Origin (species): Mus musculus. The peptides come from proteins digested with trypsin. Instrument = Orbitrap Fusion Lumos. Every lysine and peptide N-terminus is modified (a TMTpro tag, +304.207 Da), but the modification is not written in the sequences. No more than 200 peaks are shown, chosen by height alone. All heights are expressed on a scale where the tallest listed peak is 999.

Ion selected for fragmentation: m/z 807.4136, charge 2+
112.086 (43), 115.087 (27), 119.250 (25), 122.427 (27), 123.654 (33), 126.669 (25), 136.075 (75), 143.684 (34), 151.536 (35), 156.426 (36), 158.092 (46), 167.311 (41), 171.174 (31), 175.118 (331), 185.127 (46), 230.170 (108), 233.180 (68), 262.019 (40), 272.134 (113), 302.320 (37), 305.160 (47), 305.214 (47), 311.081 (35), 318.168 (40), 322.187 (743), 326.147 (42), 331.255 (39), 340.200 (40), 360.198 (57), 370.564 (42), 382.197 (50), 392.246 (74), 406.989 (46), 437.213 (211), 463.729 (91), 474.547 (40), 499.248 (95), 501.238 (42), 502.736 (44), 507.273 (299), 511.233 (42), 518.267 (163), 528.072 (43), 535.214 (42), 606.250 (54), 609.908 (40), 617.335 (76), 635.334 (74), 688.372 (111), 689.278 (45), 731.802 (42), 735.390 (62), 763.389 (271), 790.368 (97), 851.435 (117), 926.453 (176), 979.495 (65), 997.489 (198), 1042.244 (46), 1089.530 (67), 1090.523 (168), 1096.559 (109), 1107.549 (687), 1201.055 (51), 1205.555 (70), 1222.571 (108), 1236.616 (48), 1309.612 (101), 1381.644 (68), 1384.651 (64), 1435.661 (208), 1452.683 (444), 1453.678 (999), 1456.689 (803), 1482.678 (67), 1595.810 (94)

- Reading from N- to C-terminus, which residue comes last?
  Arginine (R).

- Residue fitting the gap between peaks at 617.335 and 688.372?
  The spacing of 71.037 matches alanine (A), whose residue mass is 71.037.

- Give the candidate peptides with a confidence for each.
  SDQQYAVSAANR (secure)

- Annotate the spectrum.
  y10: 1107.549
y1: 175.118
b2: 507.273
b4: 763.389
b6: 997.489
b5: 926.453
y10-NH3: 1090.523
y5: 518.267
y8: 851.435
y2-NH3: 272.134
y7: 688.372
b7: 1096.559
y11: 1222.571
y6: 617.335
imm(Y): 136.075
b1: 392.246
b3: 635.334
y11-NH3: 1205.555
y9: 979.495
a4: 735.390
y3: 360.198
b9-H2O: 1236.616
whole tag: 305.214
y1-NH3: 158.092
imm(R-NH3): 112.086
y5-NH3: 501.238
int DQQY: 535.214

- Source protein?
  SH3 and cysteine-rich domain-containing protein 3 (Stac3, Q8BZ71), residues 157 to 168.

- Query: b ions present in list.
  b1, b2, b3, b4, b5, b6 and b7.

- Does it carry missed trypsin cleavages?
  None.